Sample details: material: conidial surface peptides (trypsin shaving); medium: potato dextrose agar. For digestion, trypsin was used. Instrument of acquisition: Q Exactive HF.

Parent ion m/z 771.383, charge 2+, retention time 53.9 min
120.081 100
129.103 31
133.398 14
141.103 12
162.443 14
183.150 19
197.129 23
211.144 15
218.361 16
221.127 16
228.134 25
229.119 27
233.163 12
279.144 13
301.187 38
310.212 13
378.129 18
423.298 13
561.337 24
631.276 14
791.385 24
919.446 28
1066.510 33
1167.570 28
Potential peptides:
1) GGLFTFQDDVVTSR	probable
Molecular formula: C68H104N18O23
Share of listed intensity explained: 46%
Bonds covered: 6 of 13
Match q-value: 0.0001
Observed mass: 1540.751 Da
Peptide ends: one end was not made by the enzyme
Order taken from the database: G1-L3, V10-R14
Matched peaks: F immonium (120.081), b3 (228.134), y5 (561.337), y7 (791.385), y8 (919.446), y9 (1066.510), y10 (1167.570)